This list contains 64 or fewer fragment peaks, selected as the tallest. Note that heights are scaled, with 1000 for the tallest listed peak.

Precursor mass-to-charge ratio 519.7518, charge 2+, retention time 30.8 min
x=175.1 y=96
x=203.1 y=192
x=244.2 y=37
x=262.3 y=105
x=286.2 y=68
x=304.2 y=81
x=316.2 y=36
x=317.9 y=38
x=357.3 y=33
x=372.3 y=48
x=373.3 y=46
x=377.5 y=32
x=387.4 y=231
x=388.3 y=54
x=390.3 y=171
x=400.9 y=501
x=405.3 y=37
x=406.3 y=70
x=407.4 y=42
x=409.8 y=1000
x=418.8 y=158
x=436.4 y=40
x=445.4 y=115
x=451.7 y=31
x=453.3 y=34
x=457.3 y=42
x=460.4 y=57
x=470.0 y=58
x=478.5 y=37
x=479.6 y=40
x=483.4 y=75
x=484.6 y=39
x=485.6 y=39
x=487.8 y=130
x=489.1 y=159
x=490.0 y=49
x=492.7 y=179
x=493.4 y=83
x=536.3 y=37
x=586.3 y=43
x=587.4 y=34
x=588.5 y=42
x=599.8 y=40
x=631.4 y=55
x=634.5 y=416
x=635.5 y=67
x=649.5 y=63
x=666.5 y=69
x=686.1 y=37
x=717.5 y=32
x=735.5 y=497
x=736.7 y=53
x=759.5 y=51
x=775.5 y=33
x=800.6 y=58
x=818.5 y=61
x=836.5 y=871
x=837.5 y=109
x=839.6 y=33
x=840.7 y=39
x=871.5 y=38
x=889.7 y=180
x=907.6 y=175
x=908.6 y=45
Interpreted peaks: 409.8: y7-H2O++, 836.5: y7+, 735.5: y6+, 634.5: y5+, 387.4: b4-H2O+, 203.1: b2+, 907.6: y8+, 390.3: y3+, 418.8: y7++, 445.4: y8-H2O++, 837.5: y7+ M+1, 262.3: y2+, 175.1: a2+, 304.2: b3+, 286.2: b3-H2O+, 635.5: y5+ M+1, 649.5: b6+, 818.5: y7-H2O+, 631.4: b6-H2O+, 388.3: b4-H2O+ M+1, 736.7: y6+ M+1, 759.5: b7-H2O+, 372.3: y3-H2O+, 908.6: y8+ M+1, 405.3: b4+, 536.3: b5+, 244.2: y2-H2O+, 717.5: y6-H2O+
Putative IDs:
1. MATTMIQS(fo)K [good, 90%]
PTMs: formylation on S8
Formula: C42H75N11O15S2
Mass error: +0.5 ppm
Explained intensity: 66%
Bonds covered: 7 of 8
Neutral mass: 1037.489 Da
Order taken from the database: S8-K9

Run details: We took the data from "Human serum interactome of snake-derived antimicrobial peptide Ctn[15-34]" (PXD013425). Sample source (organism): Homo sapiens. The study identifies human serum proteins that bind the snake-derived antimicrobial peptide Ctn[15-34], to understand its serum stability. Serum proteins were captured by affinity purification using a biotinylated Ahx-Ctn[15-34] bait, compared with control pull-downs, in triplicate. Digested with trypsin. Spectra were acquired by CID fragmentation; the instrument was LTQ Orbitrap Velos. Expect fragment mass errors of up to 0.5 m/z.